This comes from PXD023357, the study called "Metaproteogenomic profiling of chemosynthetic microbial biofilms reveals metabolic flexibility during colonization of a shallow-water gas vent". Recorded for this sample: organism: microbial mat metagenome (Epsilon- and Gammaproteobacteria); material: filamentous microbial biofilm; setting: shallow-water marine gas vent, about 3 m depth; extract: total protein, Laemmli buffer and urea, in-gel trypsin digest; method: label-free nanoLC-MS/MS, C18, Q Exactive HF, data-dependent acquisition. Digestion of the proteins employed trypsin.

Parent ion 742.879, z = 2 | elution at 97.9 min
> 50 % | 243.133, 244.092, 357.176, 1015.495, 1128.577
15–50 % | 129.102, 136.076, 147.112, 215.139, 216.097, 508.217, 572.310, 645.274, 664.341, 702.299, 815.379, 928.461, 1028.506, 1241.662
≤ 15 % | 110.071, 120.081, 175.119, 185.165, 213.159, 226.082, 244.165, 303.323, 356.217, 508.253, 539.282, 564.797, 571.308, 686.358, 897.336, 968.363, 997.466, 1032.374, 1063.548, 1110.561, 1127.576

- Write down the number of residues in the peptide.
  It contains 14 residues.

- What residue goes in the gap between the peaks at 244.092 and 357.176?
  It works out to 113.084, which fits leucine or isoleucine (L/I) (residue mass 113.084).

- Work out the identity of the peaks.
  147.112 (y1 +K) | 508.217 (y5) | 645.274 (y6 +H) | 702.299 (y7 +G) | 815.379 (y8 +I) | 928.461 (y9 +I) | 1015.495 (y10 +S) | 508.253 (y10^2+) | 1128.577 (y11 +I) | 564.797 (y11^2+) | 1241.662 (y12 +I) | 244.092 (b2 +NE) | 357.176 (b3 +I) | 129.102 (y1-18) | 1110.561 (y11-18) | 226.082 (b2-18) | 539.282 (b5-18) | 216.097 (a2) | 215.139 (internal-EI-28) | 243.133 (internal-EI) | 356.217 (internal-EII) | 110.071 (immonium H)

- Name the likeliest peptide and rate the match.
    NEIISIIGHSGC[Carbamidomethyl]GK	99%

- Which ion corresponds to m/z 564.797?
  Assignment for m/z 564.797: y11^2+, i.e. the last 11 residues (ISIIGHSGCGK), charge 2+.

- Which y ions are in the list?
  y1, y5, y6, y7, y8, y9, y10, y11 and y12.